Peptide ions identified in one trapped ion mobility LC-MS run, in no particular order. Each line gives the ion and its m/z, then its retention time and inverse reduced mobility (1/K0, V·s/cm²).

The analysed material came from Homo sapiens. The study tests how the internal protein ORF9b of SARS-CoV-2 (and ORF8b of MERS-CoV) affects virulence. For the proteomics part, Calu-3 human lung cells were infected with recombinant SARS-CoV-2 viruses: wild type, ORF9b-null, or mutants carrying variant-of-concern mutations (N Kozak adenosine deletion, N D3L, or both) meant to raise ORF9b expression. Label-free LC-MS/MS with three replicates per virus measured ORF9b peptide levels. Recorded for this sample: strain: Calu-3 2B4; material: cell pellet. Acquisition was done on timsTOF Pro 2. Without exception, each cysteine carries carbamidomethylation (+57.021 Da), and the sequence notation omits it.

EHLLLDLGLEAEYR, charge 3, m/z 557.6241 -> 1/K0 0.824, RT 44.6 min
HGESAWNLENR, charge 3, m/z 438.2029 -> 1/K0 0.757, RT 19.1 min
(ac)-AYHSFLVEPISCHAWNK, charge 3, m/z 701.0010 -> 1/K0 0.933, RT 42.0 min
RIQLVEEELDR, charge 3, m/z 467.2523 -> 1/K0 0.782, RT 29.6 min
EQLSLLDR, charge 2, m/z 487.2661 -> 1/K0 0.829, RT 30.5 min
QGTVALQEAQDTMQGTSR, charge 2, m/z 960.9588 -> 1/K0 1.124, RT 29.9 min
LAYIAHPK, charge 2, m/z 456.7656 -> 1/K0 0.821, RT 14.0 min
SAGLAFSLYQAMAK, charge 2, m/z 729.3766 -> 1/K0 1.029, RT 46.0 min
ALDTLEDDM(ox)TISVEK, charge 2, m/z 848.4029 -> 1/K0 1.089, RT 35.1 min
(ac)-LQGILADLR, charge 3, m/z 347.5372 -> 1/K0 0.741, RT 20.7 min
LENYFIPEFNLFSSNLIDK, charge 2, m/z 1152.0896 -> 1/K0 1.288, RT 56.2 min
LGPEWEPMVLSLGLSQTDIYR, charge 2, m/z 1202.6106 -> 1/K0 1.298, RT 54.8 min
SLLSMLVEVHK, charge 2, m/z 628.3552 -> 1/K0 0.989, RT 43.8 min
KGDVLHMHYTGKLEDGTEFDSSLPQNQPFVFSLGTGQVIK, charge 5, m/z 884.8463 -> 1/K0 1.080, RT 45.2 min
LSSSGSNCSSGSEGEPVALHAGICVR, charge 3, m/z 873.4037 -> 1/K0 1.087, RT 30.2 min
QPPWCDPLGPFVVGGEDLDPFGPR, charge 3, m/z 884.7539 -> 1/K0 1.092, RT 55.7 min
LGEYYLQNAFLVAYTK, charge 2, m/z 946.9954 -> 1/K0 1.193, RT 49.7 min
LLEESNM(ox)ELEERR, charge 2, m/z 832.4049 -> 1/K0 1.072, RT 39.7 min
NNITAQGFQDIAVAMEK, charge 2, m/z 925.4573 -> 1/K0 1.127, RT 44.5 min
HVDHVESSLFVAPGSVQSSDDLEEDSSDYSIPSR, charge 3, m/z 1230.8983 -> 1/K0 1.149, RT 40.7 min
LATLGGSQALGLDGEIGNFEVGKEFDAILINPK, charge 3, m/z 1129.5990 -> 1/K0 1.145, RT 53.3 min
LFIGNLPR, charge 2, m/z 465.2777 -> 1/K0 0.841, RT 36.9 min
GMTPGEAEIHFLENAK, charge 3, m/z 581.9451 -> 1/K0 0.816, RT 39.2 min
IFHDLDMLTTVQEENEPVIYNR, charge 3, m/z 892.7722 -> 1/K0 0.997, RT 45.1 min
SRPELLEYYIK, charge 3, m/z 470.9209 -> 1/K0 0.779, RT 36.4 min
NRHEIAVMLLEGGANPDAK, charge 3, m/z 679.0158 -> 1/K0 0.877, RT 33.5 min
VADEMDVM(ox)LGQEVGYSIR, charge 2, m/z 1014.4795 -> 1/K0 1.186, RT 42.3 min
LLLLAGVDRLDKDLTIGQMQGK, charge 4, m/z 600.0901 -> 1/K0 0.880, RT 46.9 min
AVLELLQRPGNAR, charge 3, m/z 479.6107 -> 1/K0 0.811, RT 31.7 min